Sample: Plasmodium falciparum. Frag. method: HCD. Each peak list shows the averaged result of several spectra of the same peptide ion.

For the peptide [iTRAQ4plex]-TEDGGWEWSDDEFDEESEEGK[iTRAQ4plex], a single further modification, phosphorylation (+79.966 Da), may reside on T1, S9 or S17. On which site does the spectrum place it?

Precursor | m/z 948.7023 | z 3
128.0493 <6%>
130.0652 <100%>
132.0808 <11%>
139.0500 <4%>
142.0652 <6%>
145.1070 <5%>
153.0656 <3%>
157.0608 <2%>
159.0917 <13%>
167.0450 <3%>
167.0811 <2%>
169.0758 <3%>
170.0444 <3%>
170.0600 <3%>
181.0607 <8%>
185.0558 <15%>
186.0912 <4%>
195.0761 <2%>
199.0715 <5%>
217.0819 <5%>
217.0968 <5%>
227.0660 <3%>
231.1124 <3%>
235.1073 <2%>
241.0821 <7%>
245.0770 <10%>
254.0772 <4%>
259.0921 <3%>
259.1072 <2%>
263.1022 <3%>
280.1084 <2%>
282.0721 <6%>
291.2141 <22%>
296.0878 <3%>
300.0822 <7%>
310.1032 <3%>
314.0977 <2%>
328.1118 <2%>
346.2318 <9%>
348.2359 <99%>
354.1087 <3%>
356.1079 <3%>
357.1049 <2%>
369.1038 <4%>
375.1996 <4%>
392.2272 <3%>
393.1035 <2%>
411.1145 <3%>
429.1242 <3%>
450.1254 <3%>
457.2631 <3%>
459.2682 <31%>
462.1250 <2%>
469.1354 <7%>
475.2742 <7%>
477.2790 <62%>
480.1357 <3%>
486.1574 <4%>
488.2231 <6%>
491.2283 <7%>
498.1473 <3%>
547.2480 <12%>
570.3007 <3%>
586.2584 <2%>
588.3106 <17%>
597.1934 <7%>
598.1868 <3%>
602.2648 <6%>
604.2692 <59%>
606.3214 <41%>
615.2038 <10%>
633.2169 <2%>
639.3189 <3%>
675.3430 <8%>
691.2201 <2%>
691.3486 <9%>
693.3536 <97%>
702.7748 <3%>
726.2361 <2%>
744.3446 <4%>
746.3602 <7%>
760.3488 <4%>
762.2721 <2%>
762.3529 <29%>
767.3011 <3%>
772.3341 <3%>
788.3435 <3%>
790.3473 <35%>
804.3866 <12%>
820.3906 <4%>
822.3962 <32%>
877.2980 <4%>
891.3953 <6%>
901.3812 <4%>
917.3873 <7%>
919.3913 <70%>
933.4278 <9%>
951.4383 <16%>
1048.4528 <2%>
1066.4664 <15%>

Modification site S9, peptide [iTRAQ4plex]-TEDGGWEWS[Phospho]DDEFDEESEEGK[iTRAQ4plex]. The site that agrees with b5+ at 604.2692, b6+ at 790.3473 and b7+ at 919.3913 is S9 and not T1. Agreement with y5+ at 693.3536, y6+ at 822.3962 and y7+ at 951.4383 is found for S9 but not for S17.

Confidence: 99%
Marked peaks: 291.2141 -> y1+; 348.2359 -> y2+; 477.2790 -> y3+; 606.3214 -> y4+; 693.3536 -> y5+; 822.3962 -> y6+; 951.4383 -> y7+; 1066.4664 -> y8+; 375.1996 -> b2+; 547.2480 -> b4+; 604.2692 -> b5+; 790.3473 -> b6+; 919.3913 -> b7+; 459.2682 -> y3-H2O+; 588.3106 -> y4-H2O+; 675.3430 -> y5-H2O+; 804.3866 -> y6-H2O+; 933.4278 -> y7-H2O+; 1048.4528 -> y8-H2O+; 586.2584 -> b5-H2O+; 772.3341 -> b6-H2O+; 901.3812 -> b7-H2O+; 762.3529 -> a6+; 891.3953 -> a7+; 199.0715 -> internal-ES-H2O; 217.0819 -> internal-ES; 227.0660 -> internal-ED-H2O; 235.1073 -> internal-FD-CO; 241.0821 -> internal-EE-H2O; 245.0770 -> internal-ED; 259.0921 -> internal-EE; 263.1022 -> internal-FD; 159.0917 -> imm. W; 145.1070 -> tag ion